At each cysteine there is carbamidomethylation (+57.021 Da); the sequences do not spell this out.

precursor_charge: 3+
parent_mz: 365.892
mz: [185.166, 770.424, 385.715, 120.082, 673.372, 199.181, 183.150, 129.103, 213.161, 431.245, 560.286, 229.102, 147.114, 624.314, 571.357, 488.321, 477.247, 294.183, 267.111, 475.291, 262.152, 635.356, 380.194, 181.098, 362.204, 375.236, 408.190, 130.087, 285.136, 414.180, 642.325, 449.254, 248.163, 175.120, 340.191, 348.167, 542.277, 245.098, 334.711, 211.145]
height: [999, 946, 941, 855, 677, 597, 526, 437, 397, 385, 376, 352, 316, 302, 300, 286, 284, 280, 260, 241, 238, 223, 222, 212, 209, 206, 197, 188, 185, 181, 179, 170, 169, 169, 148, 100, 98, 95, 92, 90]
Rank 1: VLIPLEHFK
Estimated probability: 99%
Monoisotopic mass: 1094.6488 Da
Bond coverage: 7 of 8
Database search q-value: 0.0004
Precursor neutral mass: 1094.654 Da
Residues whose order the peaks leave open: V1-L2
Peak labels: 120.082: imm. F, 129.103: y1-H2O, 130.087: y1-NH3, 147.114: y1, 183.150: internal-IP-CO, 185.166: a2, 211.145: internal-IP, 213.161: b2, 267.111: internal-EH, 285.136: internal-HF, 294.183: y2, 340.191: internal-PLE, 380.194: internal-LEH, 385.715: y6²⁺, 414.180: internal-EHF, 431.245: y3, 477.247: internal-PLEH, 542.277: y4-H2O, 560.286: y4, 624.314: internal-PLEHF, 673.372: y5, 770.424: y6

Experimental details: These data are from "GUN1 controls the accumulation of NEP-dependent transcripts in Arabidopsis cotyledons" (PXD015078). Species: Arabidopsis thaliana. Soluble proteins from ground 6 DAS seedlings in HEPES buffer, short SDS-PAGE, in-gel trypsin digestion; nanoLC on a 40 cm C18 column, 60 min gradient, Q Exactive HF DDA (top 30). The sample: strain: Col-0; genotype: wild type; material: seedlings (cotyledons); treatment: lincomycin; time: 6 days after sowing; extract: soluble protein fraction. Enzymatic digestion was performed using trypsin.